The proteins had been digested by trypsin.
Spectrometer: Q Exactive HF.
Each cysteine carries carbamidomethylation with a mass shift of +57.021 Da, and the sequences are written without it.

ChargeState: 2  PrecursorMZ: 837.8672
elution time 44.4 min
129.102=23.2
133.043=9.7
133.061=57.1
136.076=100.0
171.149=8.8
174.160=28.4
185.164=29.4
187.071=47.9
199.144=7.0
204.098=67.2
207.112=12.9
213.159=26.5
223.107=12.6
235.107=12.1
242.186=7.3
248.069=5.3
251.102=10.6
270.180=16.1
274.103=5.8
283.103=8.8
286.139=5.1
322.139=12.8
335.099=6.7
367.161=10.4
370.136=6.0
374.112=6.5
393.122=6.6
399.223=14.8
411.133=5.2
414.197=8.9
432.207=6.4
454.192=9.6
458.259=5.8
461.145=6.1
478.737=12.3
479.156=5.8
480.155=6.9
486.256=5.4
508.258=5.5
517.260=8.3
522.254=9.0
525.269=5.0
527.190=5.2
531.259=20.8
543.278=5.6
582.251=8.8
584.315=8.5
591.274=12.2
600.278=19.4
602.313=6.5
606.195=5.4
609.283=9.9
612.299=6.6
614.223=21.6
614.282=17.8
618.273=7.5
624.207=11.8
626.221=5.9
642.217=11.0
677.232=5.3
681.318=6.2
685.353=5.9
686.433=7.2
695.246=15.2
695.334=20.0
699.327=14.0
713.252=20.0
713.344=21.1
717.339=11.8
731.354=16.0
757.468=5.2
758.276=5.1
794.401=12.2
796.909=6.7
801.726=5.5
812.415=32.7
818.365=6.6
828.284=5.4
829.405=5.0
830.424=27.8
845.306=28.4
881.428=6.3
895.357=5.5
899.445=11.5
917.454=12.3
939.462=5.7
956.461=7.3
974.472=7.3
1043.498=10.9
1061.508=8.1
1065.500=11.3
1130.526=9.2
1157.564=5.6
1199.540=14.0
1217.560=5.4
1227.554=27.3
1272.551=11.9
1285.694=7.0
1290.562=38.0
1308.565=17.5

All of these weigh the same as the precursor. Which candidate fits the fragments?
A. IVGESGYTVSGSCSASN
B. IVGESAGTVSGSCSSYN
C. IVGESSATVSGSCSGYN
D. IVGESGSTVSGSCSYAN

D, that is, IVGESGSTVSGSCSYAN. Matched b and y ion counts: 6 for A, 5 for B, 5 for C and 18 for D.

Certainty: 99%
Matched peaks: immonium C(cam) = 133.043, y_1 = 133.061, immonium Y = 136.076, a_2 = 185.164, y_2-NH3 = 187.071, y_2 = 204.098, int. YA-CO = 207.112, b_2 = 213.159, int. SY-CO = 223.107, int. YA = 235.107, a_3 = 242.186, int. SC = 248.069, int. SY = 251.102, b_3 = 270.180, int. GES = 274.103, int. VGE = 286.139, int. SYA = 322.139, int. SCS = 335.099, y_3 = 367.161, int. CSY-H2O = 393.122, b_4 = 399.223, int. CSY = 411.133, y_4 = 454.192, a_5 = 458.259, b_5 = 486.256, b_6-H2O = 525.269, b_6 = 543.278, b_7-H2O = 612.299, y_5 = 614.223, b_8-H2O = 713.344, b_8 = 731.354, y_7 = 758.276, b_9-H2O = 812.415, y_8-NH3 = 828.284, b_9 = 830.424, y_8 = 845.306, b_10-H2O = 899.445, b_10 = 917.454, b_11-H2O = 956.461, b_11 = 974.472, b_12-H2O = 1043.498, b_12 = 1061.508, b_14-H2O = 1290.562, b_14 = 1308.565